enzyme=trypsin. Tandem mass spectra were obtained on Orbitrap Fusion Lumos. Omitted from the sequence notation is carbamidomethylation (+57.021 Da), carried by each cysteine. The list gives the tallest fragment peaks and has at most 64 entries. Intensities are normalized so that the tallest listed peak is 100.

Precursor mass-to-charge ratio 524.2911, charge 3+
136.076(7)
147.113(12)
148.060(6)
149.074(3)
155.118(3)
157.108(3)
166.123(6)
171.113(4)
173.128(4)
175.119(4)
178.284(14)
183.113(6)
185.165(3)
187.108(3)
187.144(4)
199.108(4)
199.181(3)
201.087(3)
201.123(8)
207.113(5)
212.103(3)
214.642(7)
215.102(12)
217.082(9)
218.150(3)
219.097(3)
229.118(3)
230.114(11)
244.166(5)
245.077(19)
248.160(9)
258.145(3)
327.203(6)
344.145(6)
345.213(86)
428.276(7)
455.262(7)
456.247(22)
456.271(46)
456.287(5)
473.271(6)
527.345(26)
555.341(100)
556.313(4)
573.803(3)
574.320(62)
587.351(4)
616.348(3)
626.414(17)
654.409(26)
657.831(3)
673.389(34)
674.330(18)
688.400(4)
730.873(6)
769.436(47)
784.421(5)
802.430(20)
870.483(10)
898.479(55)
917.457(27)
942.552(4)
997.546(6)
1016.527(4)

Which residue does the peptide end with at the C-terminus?
It is lysine (K).

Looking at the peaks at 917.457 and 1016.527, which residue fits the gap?
Taking the difference yields 99.070, in agreement with valine (V), residue mass 99.068.

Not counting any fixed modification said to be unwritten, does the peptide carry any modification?
No, there is none to report.

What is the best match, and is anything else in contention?
RWLVVDEVTQPTK (99%)

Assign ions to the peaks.
147.11 (y1) | 171.11 (PT-CO internal) | 173.13 (VT-CO internal) | 183.11 (VT-H2O internal) | 187.11 (VD-CO internal) | 199.11 (PT internal) | 201.12 (VT internal) | 212.10 (TQ-H2O internal) | 215.10 (VD internal) | 217.08 (DE-CO internal) | 229.12 (EV internal) | 230.11 (TQ internal) | 245.08 (DE internal) | 248.16 (y2) | 327.20 (y3-H2O) | 344.15 (VDE internal) | 345.21 (y3) | 428.28 (a3) | 455.26 (y4-H2O) | 456.25 (y4-NH3) | 456.27 (b3) | 473.27 (y4) | 527.35 (a4) | 555.34 (b4) | 556.31 (y5-H2O) | 574.32 (y5) | 626.41 (a5) | 654.41 (b5) | 673.39 (y6) | 769.44 (b6) | 784.42 (y7-H2O) | 802.43 (y7) | 870.48 (a7) | 898.48 (b7) | 917.46 (y8) | 997.55 (b8) | 1016.53 (y9)

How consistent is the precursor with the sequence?
Since the calculated m/z is 524.2911, the error works out to 0.0 ppm.

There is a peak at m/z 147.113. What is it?
Peak at m/z 147.113, assigned y1: the last residue (K), charge 1+.

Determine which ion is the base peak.
m/z 555.341: b4, the first 4 residues (RWLV), charge 1+.